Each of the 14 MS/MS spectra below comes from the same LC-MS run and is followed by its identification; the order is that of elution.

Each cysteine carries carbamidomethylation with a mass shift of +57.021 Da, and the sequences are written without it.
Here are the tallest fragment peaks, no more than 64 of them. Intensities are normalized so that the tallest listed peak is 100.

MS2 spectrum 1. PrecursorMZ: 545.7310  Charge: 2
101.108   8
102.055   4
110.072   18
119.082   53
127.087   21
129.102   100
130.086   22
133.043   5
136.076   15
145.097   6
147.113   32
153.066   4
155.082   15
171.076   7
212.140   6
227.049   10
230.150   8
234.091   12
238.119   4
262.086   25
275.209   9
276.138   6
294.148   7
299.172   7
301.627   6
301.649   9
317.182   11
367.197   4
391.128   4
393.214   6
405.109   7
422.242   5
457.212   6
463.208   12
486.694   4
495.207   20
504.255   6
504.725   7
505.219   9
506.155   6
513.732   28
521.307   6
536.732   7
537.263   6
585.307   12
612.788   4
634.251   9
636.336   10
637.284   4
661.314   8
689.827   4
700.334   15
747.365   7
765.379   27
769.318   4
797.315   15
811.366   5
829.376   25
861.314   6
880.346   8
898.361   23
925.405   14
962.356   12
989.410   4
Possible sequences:
  TCEDYM(ox)KK: 0.99
Modifications: oxidation on M6
Calculated monoisotopic mass: 1089.4471 Da
Precursor error: +0.3 ppm
Intensity explained: 56%
Backbone bonds with an ion: 7 of 7
Measured neutral mass: 1089.447 Da
Fragment matches:
m/z 147.113: y1 +K
m/z 275.209: y2 +K
m/z 422.242: y3 +M(ox)
m/z 585.307: y4 +Y
m/z 700.334: y5 +D
m/z 829.376: y6 +E
m/z 989.410: y7 +C
m/z 495.207: y7^2
m/z 262.086: b2 +TC
m/z 391.128: b3 +E
m/z 506.155: b4 +D
m/z 129.102: y1-18
m/z 130.086: y1-17
m/z 521.307: y4-64
m/z 636.336: y5-64
m/z 765.379: y6-64
m/z 811.366: y6-18
m/z 925.405: y7-64
m/z 463.208: y7-64^2
m/z 486.694: y7-17^2
m/z 880.346: b7-64
m/z 234.091: a2
m/z 513.732: precursor-64^2
m/z 405.109: int(CED)
m/z 101.108: imm(K)
m/z 102.055: imm(E)
m/z 133.043: imm(C(cam))
m/z 136.076: imm(Y)

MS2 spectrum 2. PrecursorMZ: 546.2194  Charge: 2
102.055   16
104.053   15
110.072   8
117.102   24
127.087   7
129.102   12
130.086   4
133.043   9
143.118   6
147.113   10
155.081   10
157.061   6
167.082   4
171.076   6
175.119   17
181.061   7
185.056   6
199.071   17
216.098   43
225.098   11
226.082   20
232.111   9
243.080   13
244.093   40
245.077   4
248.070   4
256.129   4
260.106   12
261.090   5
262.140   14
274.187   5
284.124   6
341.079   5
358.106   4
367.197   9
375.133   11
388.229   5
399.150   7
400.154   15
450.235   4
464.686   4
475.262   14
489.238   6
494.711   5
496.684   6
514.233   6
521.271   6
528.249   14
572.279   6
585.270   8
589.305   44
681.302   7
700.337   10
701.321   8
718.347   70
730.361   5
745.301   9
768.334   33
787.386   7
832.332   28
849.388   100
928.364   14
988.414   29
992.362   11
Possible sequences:
  VCSCAM(ox)GYK: 0.90
Modifications: oxidation on M6
Calculated monoisotopic mass: 1090.4246 Da
Precursor error: -0.3 ppm
Intensity explained: 24%
Backbone bonds with an ion: 7 of 8
Measured neutral mass: 1090.424 Da
Fragment matches:
m/z 147.113: y1 +K
m/z 367.197: y3 +GY
m/z 514.233: y4 +M(ox)
m/z 585.270: y5 +A
m/z 745.301: y6 +C
m/z 832.332: y7 +S
m/z 992.362: y8 +C
m/z 496.684: y8^2
m/z 260.106: b2 +VC
m/z 129.102: y1-18
m/z 130.086: y1-17
m/z 450.235: y4-64
m/z 521.271: y5-64
m/z 681.302: y6-64
m/z 768.334: y7-64
m/z 928.364: y8-64
m/z 464.686: y8-64^2
m/z 232.111: a2
m/z 104.053: imm(M)
m/z 133.043: imm(C(cam))
Looks chimeric with: NEMENSNVR (2+, m/z 546.74): y1 175.119, b2 244.093, y2 274.187, b3 375.133, y3 388.229, y4 475.262, y5 589.305, y6 718.347, y7 849.388

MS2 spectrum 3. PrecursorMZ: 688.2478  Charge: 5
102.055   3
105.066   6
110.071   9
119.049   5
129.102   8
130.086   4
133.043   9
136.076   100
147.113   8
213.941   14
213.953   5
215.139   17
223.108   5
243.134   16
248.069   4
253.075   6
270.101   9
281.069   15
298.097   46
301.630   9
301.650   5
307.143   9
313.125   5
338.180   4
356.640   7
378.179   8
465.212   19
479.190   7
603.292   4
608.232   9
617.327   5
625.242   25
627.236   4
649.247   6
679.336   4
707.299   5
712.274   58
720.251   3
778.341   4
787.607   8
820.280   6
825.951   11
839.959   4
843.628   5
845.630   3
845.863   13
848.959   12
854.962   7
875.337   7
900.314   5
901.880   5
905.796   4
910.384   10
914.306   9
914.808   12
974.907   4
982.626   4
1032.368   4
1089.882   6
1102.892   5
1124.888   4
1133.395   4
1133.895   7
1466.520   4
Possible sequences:
  CHPDM(ox)EDGCQHFCHPSYGEDSYSCSCAK: 0.90
Modifications: oxidation on M5
Calculated monoisotopic mass: 3436.2043 Da
Precursor error: -0.5 ppm
Intensity explained: 60%
Backbone bonds with an ion: 10 of 27
Measured neutral mass: 3436.203 Da
Fragment matches:
m/z 147.113: y1 +K
m/z 378.179: y3 +CA
m/z 465.212: y4 +S
m/z 625.242: y5 +C
m/z 313.125: y5^2
m/z 712.274: y6 +S
m/z 356.640: y6^2
m/z 875.337: y7 +Y
m/z 298.097: b2 +CH
m/z 914.306: b14^2
m/z 787.607: b19^3
m/z 825.951: b20^3 +D
m/z 854.962: b21^3 +S
m/z 129.102: y1-18
m/z 130.086: y1-17
m/z 1466.520: b12-64
m/z 905.796: b14-17^2
m/z 133.043: a1
m/z 270.101: a2
m/z 248.069: int(SC)
m/z 649.247: int(PSYGED)
m/z 102.055: imm(E)
m/z 110.071: imm(H)
m/z 136.076: imm(Y)
m/z 914.808: b14^2 13C

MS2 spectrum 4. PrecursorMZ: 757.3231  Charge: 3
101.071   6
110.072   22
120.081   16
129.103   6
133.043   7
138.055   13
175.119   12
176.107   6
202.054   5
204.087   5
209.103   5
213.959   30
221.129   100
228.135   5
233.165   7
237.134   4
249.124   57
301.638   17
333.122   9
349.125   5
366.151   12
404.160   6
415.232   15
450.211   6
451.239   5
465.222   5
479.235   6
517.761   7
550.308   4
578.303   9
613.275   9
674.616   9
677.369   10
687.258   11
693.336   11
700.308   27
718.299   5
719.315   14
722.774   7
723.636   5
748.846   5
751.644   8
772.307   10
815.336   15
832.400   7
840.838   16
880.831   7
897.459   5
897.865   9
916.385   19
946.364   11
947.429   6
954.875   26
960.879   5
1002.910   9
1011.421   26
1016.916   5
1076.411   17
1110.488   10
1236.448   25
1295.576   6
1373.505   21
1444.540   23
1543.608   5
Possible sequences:
  TFINNHVAHCCTDSYSGMR: 0.99
Modifications: only the fixed ones
Calculated monoisotopic mass: 2268.9463 Da
Precursor error: +0.5 ppm
Intensity explained: 73%
Backbone bonds with an ion: 16 of 18
Measured neutral mass: 2268.947 Da
Fragment matches:
m/z 175.119: y1 +R
m/z 450.211: y4 +SGM
m/z 613.275: y5 +Y
m/z 700.308: y6 +S
m/z 815.336: y7 +D
m/z 916.385: y8 +T
m/z 1076.411: y9 +C
m/z 1236.448: y10 +C
m/z 1373.505: y11 +H
m/z 687.258: y11^2
m/z 1444.540: y12 +A
m/z 722.774: y12^2
m/z 1543.608: y13 +V
m/z 772.307: y13^2
m/z 840.838: y14^2 +H
m/z 897.865: y15^2 +N
m/z 954.875: y16^2 +N
m/z 1011.421: y17^2 +I
m/z 674.616: y17^3
m/z 723.636: y18^3 +F
m/z 249.124: b2 +TF
m/z 897.459: b8
m/z 517.761: b9^2 +H
m/z 946.364: y16-17^2
m/z 1002.910: y17-17^2
m/z 719.315: b12-18^2
m/z 221.129: a2
m/z 751.644: precursor-17^3
m/z 209.103: int(AH)
m/z 228.135: int(IN)
m/z 237.134: int(HV)
m/z 366.151: int(NNH)
m/z 465.222: int(NNHV)
m/z 479.235: int(INNH)
m/z 110.072: imm(H)
m/z 120.081: imm(F)
m/z 133.043: imm(C(cam))

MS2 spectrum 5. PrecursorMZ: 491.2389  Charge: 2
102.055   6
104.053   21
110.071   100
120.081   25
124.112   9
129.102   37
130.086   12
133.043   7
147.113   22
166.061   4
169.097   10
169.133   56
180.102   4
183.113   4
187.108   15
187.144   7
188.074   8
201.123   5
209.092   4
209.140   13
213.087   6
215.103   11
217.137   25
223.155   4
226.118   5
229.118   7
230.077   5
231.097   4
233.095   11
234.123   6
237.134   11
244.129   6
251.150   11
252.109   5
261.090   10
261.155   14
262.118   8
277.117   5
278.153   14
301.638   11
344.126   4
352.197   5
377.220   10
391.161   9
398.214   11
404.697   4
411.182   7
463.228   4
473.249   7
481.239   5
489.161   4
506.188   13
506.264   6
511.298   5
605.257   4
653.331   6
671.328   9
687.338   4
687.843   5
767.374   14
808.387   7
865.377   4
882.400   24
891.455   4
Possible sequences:
  VDNFEVMK: 0.99
Modifications: none
Calculated monoisotopic mass: 980.4637 Da
Precursor error: -0.5 ppm
Intensity explained: 35%
Backbone bonds with an ion: 7 of 7
Measured neutral mass: 980.463 Da
Fragment matches:
m/z 147.113: y1 +K
m/z 278.153: y2 +M
m/z 377.220: y3 +V
m/z 506.264: y4 +E
m/z 653.331: y5 +F
m/z 767.374: y6 +N
m/z 882.400: y7 +D
m/z 215.103: b2 +VD
m/z 605.257: b5 +NFE
m/z 129.102: y1-18
m/z 130.086: y1-17
m/z 865.377: y7-17
m/z 187.108: a2
m/z 391.161: int(NFE)
m/z 506.188: int(DNFE)
m/z 102.055: imm(E)
m/z 104.053: imm(M)
m/z 120.081: imm(F)

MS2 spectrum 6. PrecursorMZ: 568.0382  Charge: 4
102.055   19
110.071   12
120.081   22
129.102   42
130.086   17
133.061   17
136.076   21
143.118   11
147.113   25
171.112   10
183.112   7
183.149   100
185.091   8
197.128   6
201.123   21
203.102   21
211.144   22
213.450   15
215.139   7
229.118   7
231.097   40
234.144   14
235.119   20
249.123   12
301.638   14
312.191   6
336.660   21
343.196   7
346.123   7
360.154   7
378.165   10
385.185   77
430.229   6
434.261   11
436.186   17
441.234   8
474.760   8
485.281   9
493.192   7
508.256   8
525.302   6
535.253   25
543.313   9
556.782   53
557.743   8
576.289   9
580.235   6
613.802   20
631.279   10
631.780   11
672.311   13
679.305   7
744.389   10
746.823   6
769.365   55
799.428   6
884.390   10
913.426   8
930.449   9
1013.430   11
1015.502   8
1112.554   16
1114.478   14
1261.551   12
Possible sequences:
  KDVSLSNEGLNPSEEHVSISK: 0.99
Modifications: none
Calculated monoisotopic mass: 2268.1234 Da
Precursor error: +0.1 ppm
Intensity explained: 31%
Backbone bonds with an ion: 12 of 20
Measured neutral mass: 2268.124 Da
Fragment matches:
m/z 147.113: y1 +K
m/z 234.144: y2 +S
m/z 434.261: y4 +SI
m/z 799.428: y7 +EHV
m/z 1015.502: y9 +SE
m/z 508.256: y9^2
m/z 1112.554: y10 +P
m/z 556.782: y10^2
m/z 613.802: y11^2 +N
m/z 343.196: b3 +KDV
m/z 430.229: b4 +S
m/z 543.313: b5 +L
m/z 744.389: b7 +SN
m/z 930.449: b9 +EG
m/z 129.102: y1-18
m/z 130.086: y1-17
m/z 525.302: b5-18
m/z 913.426: b9-17
m/z 346.123: int(SEE)
m/z 580.235: int(PSEEH)
m/z 679.305: int(PSEEHV)
m/z 102.055: imm(E)
m/z 110.071: imm(H)

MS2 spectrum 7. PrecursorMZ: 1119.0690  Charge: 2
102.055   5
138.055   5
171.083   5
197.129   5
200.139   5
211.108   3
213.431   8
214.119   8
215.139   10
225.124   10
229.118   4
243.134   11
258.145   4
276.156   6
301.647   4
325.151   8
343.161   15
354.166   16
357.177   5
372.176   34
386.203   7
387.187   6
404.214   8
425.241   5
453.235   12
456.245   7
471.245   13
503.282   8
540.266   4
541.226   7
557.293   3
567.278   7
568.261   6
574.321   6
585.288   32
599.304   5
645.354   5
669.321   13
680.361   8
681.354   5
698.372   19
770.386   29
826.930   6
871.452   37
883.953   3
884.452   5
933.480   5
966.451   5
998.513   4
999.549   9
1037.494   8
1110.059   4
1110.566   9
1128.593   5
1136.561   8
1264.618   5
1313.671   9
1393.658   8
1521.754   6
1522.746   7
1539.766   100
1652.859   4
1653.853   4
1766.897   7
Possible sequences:
  EIEVNIPEGQEKPEAAVQEK: 0.99
Modifications: none
Calculated monoisotopic mass: 2236.1223 Da
Precursor error: +0.5 ppm
Intensity explained: 88%
Backbone bonds with an ion: 14 of 19
Measured neutral mass: 2236.123 Da
Fragment matches:
m/z 276.156: y2 +EK
m/z 404.214: y3 +Q
m/z 503.282: y4 +V
m/z 574.321: y5 +A
m/z 645.354: y6 +A
m/z 871.452: y8 +PE
m/z 999.549: y9 +K
m/z 1128.593: y10 +E
m/z 1313.671: y12 +GQ
m/z 1539.766: y14 +PE
m/z 770.386: y14^2
m/z 1652.859: y15 +I
m/z 826.930: y15^2
m/z 1766.897: y16 +N
m/z 883.953: y16^2
m/z 933.480: y17^2 +V
m/z 243.134: b2 +EI
m/z 372.176: b3 +E
m/z 471.245: b4 +V
m/z 585.288: b5 +N
m/z 698.372: b6 +I
m/z 258.145: y2-18
m/z 386.203: y3-18
m/z 387.187: y3-17
m/z 557.293: y5-17
m/z 1521.754: y14-18
m/z 1522.746: y14-17
m/z 225.124: b2-18
m/z 354.166: b3-18
m/z 453.235: b4-18
m/z 567.278: b5-18
m/z 568.261: b5-17
m/z 680.361: b6-18
m/z 1037.494: b19-17^2
m/z 102.055: a1
m/z 215.139: a2
m/z 1110.059: precursor-18^2
m/z 1110.566: precursor-17^2
m/z 211.108: int(EV-18)
m/z 214.119: int(VN)
m/z 229.118: int(EV)
m/z 325.151: int(EVN-18)
m/z 343.161: int(EVN)
m/z 357.177: int(VQE)
m/z 456.245: int(IEVN)
m/z 541.226: int(PEGQE)
m/z 669.321: int(PEGQEK)
m/z 884.452: y16^2 13C
m/z 1653.853: y15 13C

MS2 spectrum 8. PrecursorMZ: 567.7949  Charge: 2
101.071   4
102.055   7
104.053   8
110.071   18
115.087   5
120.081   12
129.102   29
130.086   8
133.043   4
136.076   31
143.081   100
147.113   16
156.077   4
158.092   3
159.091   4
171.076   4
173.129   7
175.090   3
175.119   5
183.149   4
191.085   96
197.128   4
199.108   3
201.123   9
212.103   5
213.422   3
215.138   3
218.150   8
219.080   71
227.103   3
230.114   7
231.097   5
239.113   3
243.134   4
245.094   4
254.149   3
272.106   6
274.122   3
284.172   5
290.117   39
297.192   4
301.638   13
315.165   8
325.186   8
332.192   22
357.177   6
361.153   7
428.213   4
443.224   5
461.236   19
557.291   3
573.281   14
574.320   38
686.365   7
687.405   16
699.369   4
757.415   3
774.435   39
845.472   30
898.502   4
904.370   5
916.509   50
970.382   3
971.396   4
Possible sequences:
  SMAASILENAK: 0.99
Modifications: none
Calculated monoisotopic mass: 1133.5751 Da
Precursor error: +0.2 ppm
Intensity explained: 77%
Backbone bonds with an ion: 9 of 10
Measured neutral mass: 1133.575 Da
Fragment matches:
m/z 147.113: y1 +K
m/z 218.150: y2 +A
m/z 332.192: y3 +N
m/z 461.236: y4 +E
m/z 574.320: y5 +L
m/z 687.405: y6 +I
m/z 774.435: y7 +S
m/z 845.472: y8 +A
m/z 916.509: y9 +A
m/z 219.080: b2 +SM
m/z 290.117: b3 +A
m/z 361.153: b4 +A
m/z 129.102: y1-18
m/z 130.086: y1-17
m/z 201.123: y2-17
m/z 315.165: y3-17
m/z 443.224: y4-18
m/z 557.291: y5-17
m/z 757.415: y7-17
m/z 898.502: y9-18
m/z 272.106: b3-18
m/z 191.085: a2
m/z 115.087: int(AA-28)
m/z 143.081: int(AA)
m/z 212.103: int(AAS-18)
m/z 215.138: int(LE-28)
m/z 230.114: int(AAS)
m/z 243.134: int(LE)
m/z 274.122: int(MAA)
m/z 357.177: int(LEN)
m/z 428.213: int(LENA)
m/z 102.055: imm(E)
m/z 104.053: imm(M)

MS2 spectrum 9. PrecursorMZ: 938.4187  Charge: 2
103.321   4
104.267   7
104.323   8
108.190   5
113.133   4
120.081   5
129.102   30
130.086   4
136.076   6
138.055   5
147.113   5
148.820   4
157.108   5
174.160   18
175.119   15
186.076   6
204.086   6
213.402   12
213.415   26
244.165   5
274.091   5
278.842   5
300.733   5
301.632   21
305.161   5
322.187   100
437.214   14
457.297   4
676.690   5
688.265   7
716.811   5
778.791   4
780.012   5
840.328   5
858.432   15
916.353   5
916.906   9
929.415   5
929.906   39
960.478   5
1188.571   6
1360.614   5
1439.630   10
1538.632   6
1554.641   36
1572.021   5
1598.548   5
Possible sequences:
  RGCPGCPMPTPLDDFR: 0.90
Modifications: only the fixed ones
Calculated monoisotopic mass: 1874.8226 Da
Precursor error: +0.1 ppm
Intensity explained: 49%
Backbone bonds with an ion: 5 of 15
Measured neutral mass: 1874.823 Da
Fragment matches:
m/z 175.119: y1 +R
m/z 322.187: y2 +F
m/z 437.214: y3 +D
m/z 960.478: y8
m/z 1188.571: y10 +PM
m/z 688.265: b6
m/z 916.353: b8 +PM
m/z 1439.630: b13
m/z 1554.641: b14 +D
m/z 157.108: y1-18
m/z 305.161: y2-17
m/z 929.415: precursor-18^2
m/z 929.906: precursor-17^2
m/z 120.081: imm(F)

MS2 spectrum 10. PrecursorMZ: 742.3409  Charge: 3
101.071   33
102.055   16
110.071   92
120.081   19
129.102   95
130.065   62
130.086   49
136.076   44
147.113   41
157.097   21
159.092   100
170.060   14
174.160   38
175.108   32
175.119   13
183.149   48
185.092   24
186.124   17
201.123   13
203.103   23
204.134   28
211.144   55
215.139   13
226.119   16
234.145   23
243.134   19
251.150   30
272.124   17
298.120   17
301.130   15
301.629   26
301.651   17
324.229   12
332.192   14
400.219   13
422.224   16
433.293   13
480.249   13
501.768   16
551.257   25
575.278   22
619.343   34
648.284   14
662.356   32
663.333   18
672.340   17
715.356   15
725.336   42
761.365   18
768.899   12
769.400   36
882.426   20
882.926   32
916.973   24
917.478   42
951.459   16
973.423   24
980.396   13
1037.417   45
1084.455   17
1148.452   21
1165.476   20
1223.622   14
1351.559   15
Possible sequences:
  TTSSDGVILWQGM(ox)EENEQGK: 0.99
Modifications: oxidation on M13
Calculated monoisotopic mass: 2223.9954 Da
Precursor error: +2.5 ppm
Intensity explained: 39%
Backbone bonds with an ion: 11 of 19
Measured neutral mass: 2224.001 Da
Fragment matches:
m/z 147.113: y1 +K
m/z 204.134: y2 +G
m/z 332.192: y3 +Q
m/z 575.278: y5 +NE
m/z 980.396: y8 +M(ox)EE
m/z 1037.417: y9 +G
m/z 1165.476: y10 +Q
m/z 1351.559: y11 +W
m/z 203.103: b2 +TT
m/z 648.284: b7
m/z 761.365: b8 +I
m/z 129.102: y1-18
m/z 130.086: y1-17
m/z 186.124: y2-18
m/z 973.423: y9-64
m/z 1148.452: y10-17
m/z 185.092: b2-18
m/z 272.124: b3-18
m/z 175.108: a2
m/z 101.071: imm(Q)
m/z 102.055: imm(E)
m/z 159.092: imm(W)

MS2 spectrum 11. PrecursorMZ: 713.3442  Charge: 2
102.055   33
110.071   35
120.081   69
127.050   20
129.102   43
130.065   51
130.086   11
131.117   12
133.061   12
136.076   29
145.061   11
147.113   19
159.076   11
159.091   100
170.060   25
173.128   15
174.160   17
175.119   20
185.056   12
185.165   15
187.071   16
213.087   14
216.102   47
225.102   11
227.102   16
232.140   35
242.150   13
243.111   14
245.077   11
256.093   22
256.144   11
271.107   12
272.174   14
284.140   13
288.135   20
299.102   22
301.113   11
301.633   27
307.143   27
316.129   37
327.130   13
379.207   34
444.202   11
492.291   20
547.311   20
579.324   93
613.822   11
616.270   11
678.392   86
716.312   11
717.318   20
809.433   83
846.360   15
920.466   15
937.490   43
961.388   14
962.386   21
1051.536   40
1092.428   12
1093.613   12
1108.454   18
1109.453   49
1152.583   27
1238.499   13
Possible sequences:
  GSETNQMVSLFGR: 0.99
Modifications: none
Calculated monoisotopic mass: 1424.6718 Da
Precursor error: +1.4 ppm
Intensity explained: 40%
Backbone bonds with an ion: 11 of 12
Measured neutral mass: 1424.674 Da
Fragment matches:
m/z 175.119: y1 +R
m/z 232.140: y2 +G
m/z 379.207: y3 +F
m/z 492.291: y4 +L
m/z 579.324: y5 +S
m/z 678.392: y6 +V
m/z 809.433: y7 +M
m/z 937.490: y8 +Q
m/z 1051.536: y9 +N
m/z 1152.583: y10 +T
m/z 145.061: b2 +GS
m/z 920.466: y8-17
m/z 127.050: b2-18
m/z 256.093: b3-18
m/z 102.055: imm(E)
m/z 120.081: imm(F)

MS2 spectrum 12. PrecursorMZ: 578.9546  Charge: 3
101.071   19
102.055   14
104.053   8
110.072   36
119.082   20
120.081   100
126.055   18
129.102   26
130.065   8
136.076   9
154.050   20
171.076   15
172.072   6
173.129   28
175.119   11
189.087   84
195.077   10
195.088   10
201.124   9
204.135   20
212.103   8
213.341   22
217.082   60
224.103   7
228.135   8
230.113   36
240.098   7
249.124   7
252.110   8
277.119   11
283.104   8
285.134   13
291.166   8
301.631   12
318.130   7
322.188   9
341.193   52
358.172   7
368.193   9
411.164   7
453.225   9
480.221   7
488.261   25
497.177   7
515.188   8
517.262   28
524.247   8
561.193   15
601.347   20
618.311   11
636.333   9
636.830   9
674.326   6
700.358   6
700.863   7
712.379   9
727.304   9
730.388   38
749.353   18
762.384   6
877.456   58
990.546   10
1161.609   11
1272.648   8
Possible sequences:
  SLNSQIETIMTPEGSK: 0.90
Modifications: none
Calculated monoisotopic mass: 1733.8506 Da
Precursor error: -4.9 ppm
Intensity explained: 15%
Backbone bonds with an ion: 5 of 15
Measured neutral mass: 1733.842 Da
Fragment matches:
m/z 291.166: y3 +GSK
m/z 517.262: y5 +PE
m/z 618.311: y6 +T
m/z 749.353: y7 +M
m/z 201.124: b2 +SL
m/z 129.102: y1-18
m/z 173.129: a2
m/z 101.071: imm(Q)
m/z 102.055: imm(E)
m/z 104.053: imm(M)

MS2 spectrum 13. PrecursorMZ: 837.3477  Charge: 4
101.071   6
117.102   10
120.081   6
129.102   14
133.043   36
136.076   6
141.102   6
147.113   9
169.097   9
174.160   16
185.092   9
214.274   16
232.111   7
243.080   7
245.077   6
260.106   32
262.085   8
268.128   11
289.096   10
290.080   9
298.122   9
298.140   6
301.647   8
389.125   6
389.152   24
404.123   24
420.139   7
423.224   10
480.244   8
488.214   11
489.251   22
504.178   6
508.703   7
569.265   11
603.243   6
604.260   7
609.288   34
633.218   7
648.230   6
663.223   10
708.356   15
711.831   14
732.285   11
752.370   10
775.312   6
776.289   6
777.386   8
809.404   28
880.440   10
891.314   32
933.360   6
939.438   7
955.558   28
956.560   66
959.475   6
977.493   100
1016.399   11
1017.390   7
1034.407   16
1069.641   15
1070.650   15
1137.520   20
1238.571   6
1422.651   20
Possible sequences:
  VCEVDESNTPMCVCQDPSTCPATVGEFEK: 0.99
Modifications: only the fixed ones
Calculated monoisotopic mass: 3345.3604 Da
Precursor error: +0.4 ppm
Intensity explained: 66%
Backbone bonds with an ion: 17 of 28
Measured neutral mass: 3345.362 Da
Fragment matches:
m/z 147.113: y1 +K
m/z 423.224: y3 +FE
m/z 609.288: y5 +GE
m/z 708.356: y6 +V
m/z 809.404: y7 +T
m/z 880.440: y8 +A
m/z 977.493: y9 +P
m/z 489.251: y9^2
m/z 1137.520: y10 +C
m/z 569.265: y10^2
m/z 1238.571: y11 +T
m/z 1422.651: y13 +PS
m/z 711.831: y13^2
m/z 260.106: b2 +VC
m/z 389.152: b3 +E
m/z 488.214: b4 +V
m/z 603.243: b5 +D
m/z 732.285: b6 +E
m/z 933.360: b8 +SN
m/z 1034.407: b9 +T
m/z 129.102: y1-18
m/z 959.475: y9-18
m/z 480.244: y9-18^2
m/z 1016.399: b9-18
m/z 1017.390: b9-17
m/z 232.111: a2
m/z 141.102: int(PA-28)
m/z 169.097: int(PA)
m/z 185.092: int(PS)
m/z 245.077: int(DE)
m/z 262.085: int(TC)
m/z 289.096: int(CQ)
m/z 290.080: int(CE)
m/z 404.123: int(CQD)
m/z 420.139: int(CVC)
m/z 504.178: int(CEVD)
m/z 648.230: int(PMCVC)
m/z 776.289: int(PMCVCQ)
m/z 101.071: imm(Q)
m/z 120.081: imm(F)
m/z 133.043: imm(C(cam))

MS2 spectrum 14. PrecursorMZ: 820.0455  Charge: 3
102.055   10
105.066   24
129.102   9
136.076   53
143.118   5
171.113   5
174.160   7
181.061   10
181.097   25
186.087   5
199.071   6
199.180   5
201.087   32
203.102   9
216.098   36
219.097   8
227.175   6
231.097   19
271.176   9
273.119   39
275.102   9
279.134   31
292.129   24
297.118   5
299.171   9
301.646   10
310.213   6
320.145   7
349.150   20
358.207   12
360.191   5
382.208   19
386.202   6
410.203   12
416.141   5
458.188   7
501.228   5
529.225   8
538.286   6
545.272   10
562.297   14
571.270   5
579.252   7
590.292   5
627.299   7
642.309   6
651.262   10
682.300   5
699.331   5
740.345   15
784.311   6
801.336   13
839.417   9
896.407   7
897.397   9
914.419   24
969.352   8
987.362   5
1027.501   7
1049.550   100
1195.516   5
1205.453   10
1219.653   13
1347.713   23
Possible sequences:
  SQGLADDNIIILPHTDQCM(ox)TEA: 0.90
Modifications: oxidation on M19
Calculated monoisotopic mass: 2457.1152 Da
Precursor error: -0.2 ppm
Intensity explained: 32%
Backbone bonds with an ion: 9 of 21
Measured neutral mass: 2457.115 Da
Fragment matches:
m/z 219.097: y2 +EA
m/z 320.145: y3 +T
m/z 1205.453: y10
m/z 216.098: b2 +SQ
m/z 273.119: b3 +G
m/z 386.202: b4 +L
m/z 801.336: b8
m/z 914.419: b9 +I
m/z 1027.501: b10 +I
m/z 201.087: y2-18
m/z 651.262: y11-17^2
m/z 199.071: b2-17
m/z 784.311: b8-17
m/z 896.407: b9-18
m/z 897.397: b9-17
m/z 358.207: a4
m/z 299.171: int(QGL)
m/z 416.141: int(ADDN)
m/z 458.188: int(DDNI)
m/z 579.252: int(PHTDQ)
m/z 102.055: imm(E)

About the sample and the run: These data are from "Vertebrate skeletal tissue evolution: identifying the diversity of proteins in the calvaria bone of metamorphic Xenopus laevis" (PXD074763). Sample from Xenopus laevis. Sample conditions: material: calvaria bone (frontoparietal); time: stage NF60 (metamorphic tadpole). The peptides result from digestion with trypsin. The spectra come from Q Exactive HF-X, and fragmentation was by HCD.